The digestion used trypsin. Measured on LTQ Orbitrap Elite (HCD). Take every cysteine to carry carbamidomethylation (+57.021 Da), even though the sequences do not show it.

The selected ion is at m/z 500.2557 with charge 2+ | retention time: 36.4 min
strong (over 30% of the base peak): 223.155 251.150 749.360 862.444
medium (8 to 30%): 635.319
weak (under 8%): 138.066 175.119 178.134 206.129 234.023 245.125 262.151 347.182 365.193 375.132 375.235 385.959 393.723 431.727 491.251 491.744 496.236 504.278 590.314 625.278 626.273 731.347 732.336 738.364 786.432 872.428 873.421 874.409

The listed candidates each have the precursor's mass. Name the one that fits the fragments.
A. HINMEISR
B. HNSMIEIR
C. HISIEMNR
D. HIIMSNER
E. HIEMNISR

HINMEISR, candidate A.

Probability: 0.99
Annotation:
| m/z | ion |
|---|---|
| 175.119 | y1 |
| 223.155 | a2 |
| 245.125 | y2-NH3 |
| 251.150 | b2 |
| 262.151 | y2 |
| 347.182 | b3-H2O |
| 365.193 | b3 |
| 375.132 | internal NME |
| 375.235 | y3 |
| 431.727 | y7²⁺ |
| 491.251 | parent-H2O²⁺ |
| 491.744 | parent-NH3²⁺ |
| 496.236 | b4 |
| 504.278 | y4 |
| 625.278 | b5 |
| 635.319 | y5 |
| 731.347 | y6-H2O |
| 732.336 | y6-NH3 |
| 738.364 | b6 |
| 749.360 | y6 |
| 862.444 | y7 |